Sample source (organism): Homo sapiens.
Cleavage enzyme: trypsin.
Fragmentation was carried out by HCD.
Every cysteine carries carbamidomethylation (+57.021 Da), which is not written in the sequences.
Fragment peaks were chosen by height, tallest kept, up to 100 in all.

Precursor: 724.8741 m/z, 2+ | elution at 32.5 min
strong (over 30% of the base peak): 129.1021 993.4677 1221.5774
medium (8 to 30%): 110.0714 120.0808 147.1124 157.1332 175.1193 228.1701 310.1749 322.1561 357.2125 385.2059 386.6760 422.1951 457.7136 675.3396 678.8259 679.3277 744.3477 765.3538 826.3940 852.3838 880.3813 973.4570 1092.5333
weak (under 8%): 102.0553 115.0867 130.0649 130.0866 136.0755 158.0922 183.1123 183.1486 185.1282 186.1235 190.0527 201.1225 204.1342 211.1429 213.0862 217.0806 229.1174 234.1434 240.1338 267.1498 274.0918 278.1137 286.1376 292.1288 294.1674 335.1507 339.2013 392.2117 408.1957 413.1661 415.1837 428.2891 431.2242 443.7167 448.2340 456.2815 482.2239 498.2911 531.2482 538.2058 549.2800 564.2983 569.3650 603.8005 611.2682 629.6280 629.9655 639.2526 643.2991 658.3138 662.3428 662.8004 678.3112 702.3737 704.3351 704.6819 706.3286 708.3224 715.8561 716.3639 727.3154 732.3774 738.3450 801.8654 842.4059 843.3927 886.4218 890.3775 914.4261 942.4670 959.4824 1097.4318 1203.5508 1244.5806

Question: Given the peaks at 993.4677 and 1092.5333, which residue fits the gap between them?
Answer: For a gap of 99.0656, the match is valine (V), with residue mass 99.0684.

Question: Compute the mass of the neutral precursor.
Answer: Using (m/z − 1.00728) × 2, the mass is 1447.734 Da.

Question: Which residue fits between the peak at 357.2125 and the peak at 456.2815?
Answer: Spacing 99.0690 -> valine (V), residue mass 99.0684.

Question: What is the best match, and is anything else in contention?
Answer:
- VKEVLDSETLCR [99%]

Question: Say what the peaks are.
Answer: 175.1193 -> y1, 335.1507 -> y2, 448.2340 -> y3, 549.2800 -> y4, 765.3538 -> y6, 880.3813 -> y7, 993.4677 -> y8, 1092.5333 -> y9, 1221.5774 -> y10, 675.3396 -> y11^2, 228.1701 -> b2, 357.2125 -> b3, 456.2815 -> b4, 569.3650 -> b5, 158.0922 -> y1-17, 211.1429 -> b2-17, 339.2013 -> b3-18, 428.2891 -> a4, 716.3639 -> prec-17^2, 102.0553 -> immonium E

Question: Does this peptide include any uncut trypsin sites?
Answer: 1, C-terminal to K2.

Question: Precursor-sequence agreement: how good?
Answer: Error -0.3 ppm vs. calculated m/z 724.8743.

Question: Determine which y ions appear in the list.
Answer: y1, y2, y3, y4, y6, y7, y8, y9, y10 and y11.

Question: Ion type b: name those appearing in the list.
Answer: b2, b3, b4 and b5.